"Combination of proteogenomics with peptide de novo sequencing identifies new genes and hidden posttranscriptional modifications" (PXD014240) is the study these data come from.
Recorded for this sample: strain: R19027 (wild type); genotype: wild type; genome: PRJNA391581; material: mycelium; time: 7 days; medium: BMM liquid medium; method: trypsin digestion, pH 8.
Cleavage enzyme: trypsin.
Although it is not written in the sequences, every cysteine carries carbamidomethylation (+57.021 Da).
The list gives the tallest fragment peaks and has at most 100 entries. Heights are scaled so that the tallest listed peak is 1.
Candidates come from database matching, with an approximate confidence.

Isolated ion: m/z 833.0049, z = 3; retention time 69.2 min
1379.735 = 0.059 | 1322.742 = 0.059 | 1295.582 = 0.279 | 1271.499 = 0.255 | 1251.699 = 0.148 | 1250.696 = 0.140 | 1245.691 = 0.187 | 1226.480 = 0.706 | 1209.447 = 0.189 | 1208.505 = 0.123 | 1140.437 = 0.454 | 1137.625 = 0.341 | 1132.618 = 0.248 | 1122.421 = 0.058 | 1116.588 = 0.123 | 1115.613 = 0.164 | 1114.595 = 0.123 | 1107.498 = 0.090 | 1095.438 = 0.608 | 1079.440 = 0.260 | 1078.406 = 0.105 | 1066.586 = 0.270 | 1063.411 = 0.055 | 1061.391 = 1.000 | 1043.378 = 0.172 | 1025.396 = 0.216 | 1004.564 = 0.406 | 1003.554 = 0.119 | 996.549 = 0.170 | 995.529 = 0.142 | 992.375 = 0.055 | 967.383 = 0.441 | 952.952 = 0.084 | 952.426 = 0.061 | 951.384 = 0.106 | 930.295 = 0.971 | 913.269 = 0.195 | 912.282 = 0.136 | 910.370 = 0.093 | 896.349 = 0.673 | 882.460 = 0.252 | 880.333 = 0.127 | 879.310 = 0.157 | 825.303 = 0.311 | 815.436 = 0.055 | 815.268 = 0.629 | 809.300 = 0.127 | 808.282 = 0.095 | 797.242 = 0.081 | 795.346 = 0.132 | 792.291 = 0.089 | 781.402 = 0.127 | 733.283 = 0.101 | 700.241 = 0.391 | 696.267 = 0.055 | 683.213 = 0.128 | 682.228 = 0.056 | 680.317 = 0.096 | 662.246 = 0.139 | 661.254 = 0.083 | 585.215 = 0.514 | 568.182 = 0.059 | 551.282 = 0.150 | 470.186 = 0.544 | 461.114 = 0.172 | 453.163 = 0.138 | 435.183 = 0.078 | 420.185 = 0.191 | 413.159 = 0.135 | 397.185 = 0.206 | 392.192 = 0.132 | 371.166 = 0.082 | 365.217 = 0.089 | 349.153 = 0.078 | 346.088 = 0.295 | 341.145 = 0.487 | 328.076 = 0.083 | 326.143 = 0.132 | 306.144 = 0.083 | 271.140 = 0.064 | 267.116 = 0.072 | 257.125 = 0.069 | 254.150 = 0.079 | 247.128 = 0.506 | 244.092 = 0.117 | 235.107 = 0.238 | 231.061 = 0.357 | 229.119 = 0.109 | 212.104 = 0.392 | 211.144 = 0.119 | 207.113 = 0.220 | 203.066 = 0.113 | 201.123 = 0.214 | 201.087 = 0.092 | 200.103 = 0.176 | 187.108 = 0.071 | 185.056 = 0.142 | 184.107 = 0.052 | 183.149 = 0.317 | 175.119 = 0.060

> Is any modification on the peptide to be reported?
Yes. On the peptide: oxidation on M5.

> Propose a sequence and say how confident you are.
YAAEM(ox)NEAAQMPLPNEEDDDDL
Confidence: high

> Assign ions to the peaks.
a2+ 207.113
y2-H2O+ 229.119
b2+ 235.107
y2+ 247.128
int. AAQ 271.140
b3+ 306.144
int. PNE 341.145
int. DDD 346.088
b4+ 435.183
int. DDDD 461.114
int. PNEE 470.186
int. PLPNE 551.282
int. PNEED 585.215
b6+ 696.267
int. PNEEDD 700.241
b7-NH3+ 808.282
b7+ 825.303
b8-NH3+ 879.310
b8+ 896.349
b9+ 967.383
y9-H2O+ 1043.378
y9+ 1061.391
b10-NH3+ 1078.406
b10+ 1095.438
b11-NH3+ 1209.447
b11+ 1226.480

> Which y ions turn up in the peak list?
y2 and y9.

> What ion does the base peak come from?
Peak at m/z 1061.391, assigned y9+: the last 9 residues (PNEEDDDDL), charge 1+.

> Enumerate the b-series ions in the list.
b2, b3, b4, b6, b7, b8, b9, b10 and b11.

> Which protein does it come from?
GTP-binding nuclear protein (SMACR_04844, A0A8S8ZV73), residues 192 to 213.